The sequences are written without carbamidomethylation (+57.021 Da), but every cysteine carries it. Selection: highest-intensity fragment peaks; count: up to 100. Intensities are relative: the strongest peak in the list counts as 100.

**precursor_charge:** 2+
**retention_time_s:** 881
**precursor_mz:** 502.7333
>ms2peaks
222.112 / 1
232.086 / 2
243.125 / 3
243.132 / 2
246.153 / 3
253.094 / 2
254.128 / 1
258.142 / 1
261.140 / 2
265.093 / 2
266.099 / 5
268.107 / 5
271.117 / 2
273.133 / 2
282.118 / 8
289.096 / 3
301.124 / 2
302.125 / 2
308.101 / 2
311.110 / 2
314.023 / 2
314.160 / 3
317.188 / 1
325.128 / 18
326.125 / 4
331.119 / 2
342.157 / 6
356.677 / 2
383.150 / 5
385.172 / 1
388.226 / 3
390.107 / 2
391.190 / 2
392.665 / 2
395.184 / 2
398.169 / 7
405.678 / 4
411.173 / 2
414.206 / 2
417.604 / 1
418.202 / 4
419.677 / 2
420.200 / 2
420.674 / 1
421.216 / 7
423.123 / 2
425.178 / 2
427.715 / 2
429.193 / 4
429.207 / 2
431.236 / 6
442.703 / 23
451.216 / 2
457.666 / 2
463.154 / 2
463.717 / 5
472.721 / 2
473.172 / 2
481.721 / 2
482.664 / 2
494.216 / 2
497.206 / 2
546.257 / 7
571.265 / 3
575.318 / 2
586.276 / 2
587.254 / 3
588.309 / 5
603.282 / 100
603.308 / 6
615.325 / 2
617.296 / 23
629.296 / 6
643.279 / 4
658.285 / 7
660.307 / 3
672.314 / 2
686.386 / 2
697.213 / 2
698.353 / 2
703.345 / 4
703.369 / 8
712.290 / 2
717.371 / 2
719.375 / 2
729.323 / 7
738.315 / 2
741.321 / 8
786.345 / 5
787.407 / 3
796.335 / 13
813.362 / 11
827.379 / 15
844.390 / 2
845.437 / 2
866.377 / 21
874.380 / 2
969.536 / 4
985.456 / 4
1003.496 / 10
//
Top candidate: unassigned

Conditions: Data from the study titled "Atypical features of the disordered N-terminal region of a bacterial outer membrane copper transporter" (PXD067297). Taxon: Caulobacter vibrioides NA1000. Recorded for this sample: strain: NA1000; medium: PYE. Digest: trypsin. Acquisition was done on timsTOF Pro.